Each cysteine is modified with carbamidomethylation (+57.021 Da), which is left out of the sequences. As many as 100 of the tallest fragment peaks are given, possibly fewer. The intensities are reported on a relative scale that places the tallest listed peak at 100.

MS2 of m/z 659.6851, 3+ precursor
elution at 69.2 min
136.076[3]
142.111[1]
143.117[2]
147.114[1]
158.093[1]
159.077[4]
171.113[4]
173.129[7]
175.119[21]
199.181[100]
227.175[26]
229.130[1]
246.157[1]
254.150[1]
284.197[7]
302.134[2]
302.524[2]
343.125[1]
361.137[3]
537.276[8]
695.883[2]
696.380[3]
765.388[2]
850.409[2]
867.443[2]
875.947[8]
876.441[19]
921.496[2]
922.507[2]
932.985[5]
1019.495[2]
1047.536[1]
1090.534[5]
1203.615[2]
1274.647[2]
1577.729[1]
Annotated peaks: 175.119 y(1)+ +R, 246.157 y(2)+ +A, 537.276 y(4)+ +QY, 765.388 y(6)+ +VE, 921.496 y(7)+ +R, 695.883 y(12)++, 875.947 y(16)++, 227.175 b(2)+ +IL, 284.197 b(3)+ +G, 158.093 y(1)-NH3+, 229.130 y(2)-NH3+, 1019.495 y(8)-NH3+, 1090.534 y(9)-NH3+, 1203.615 y(10)-NH3+, 1274.647 y(11)-NH3+, 199.181 a(2)+, 143.117 int. LG-CO, 159.077 int. GT, 171.113 int. LG, 302.134 int. SDV, 361.137 int. GTSD, 136.076 Imm-Y, 696.380 y(12)++ isotope, 922.507 y(7)+ isotope
Interpretation: ILGTSDVALADRVEQYAR (0.90)
Theoretical neutral mass: 1976.0327 Da
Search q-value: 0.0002
Order not shown by the fragments: T4-D6, V7-D11, V13-E14, Q15-Y16

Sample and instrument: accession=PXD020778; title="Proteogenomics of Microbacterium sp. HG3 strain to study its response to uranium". The sample was taken from Microbacterium sp. Sample details: strain: HG3. The digestion used trypsin. Which instrument? Q Exactive HF.